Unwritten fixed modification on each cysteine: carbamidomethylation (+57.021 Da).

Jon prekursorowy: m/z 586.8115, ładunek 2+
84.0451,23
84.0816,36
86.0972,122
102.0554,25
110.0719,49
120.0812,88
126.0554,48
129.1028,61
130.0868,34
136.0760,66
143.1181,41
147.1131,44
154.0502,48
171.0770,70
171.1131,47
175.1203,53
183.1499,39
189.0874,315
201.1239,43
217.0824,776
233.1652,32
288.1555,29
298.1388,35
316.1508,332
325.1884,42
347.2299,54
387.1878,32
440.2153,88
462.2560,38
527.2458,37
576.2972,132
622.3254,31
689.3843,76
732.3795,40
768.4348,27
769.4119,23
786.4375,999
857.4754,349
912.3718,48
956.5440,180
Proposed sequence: SEVAPLNDSLK [99%]
Mods: none; Elemental formula: C50H85N13O19; Calculated monoisotopic mass: 1171.6085 Da; Intensity explained: 86%; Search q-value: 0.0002; Neutral mass: 1171.608 Da; Order not shown by the fragments: S1-E2, S9-L10
What each peak is: imm. E-H2O = 84.05, imm. K-NH3 = 84.08, imm. L/I = 86.10, imm. E = 102.06, y1-H2O = 129.10, y1-NH3 = 130.09, internal VA-CO = 143.12, y1 = 147.11, internal VA = 171.11, a2 = 189.09, internal SL = 201.12, b2 = 217.08, a3 = 288.16, b3-H2O = 298.14, b3 = 316.15, internal PLN = 325.19, y3 = 347.23, b4 = 387.19, internal PLND = 440.22, y4 = 462.26, internal PLNDS = 527.25, y5 = 576.30, y6 = 689.38, y7-NH3 = 769.41, y7 = 786.44, y8 = 857.48, y9 = 956.54

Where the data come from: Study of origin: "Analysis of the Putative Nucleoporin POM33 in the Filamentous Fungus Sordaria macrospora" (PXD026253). The material is from Sordaria macrospora. Mycelium grown 3 d in liquid BMM; anti-TagRFP-T immunoprecipitation on Protein G Dynabeads; SDS-PAGE, lanes cut into 4 pieces, tryptic in-gel digestion, C18 StageTips; nanoLC C18 94 min gradient, Q Exactive HF, top10 HCD DDA; MaxQuant LFQ. Experimental condition: material: mycelium; medium: biomalt maize medium (BMM), liquid; time: 3 days growth; extract: anti-TagRFP-T pulldown, in-gel tryptic digest. The protein sample was treated with trypsin for digestion. Instrument | Q Exactive HF. Fragment peaks have been charge-reduced to 1+ wherever their charge could be determined.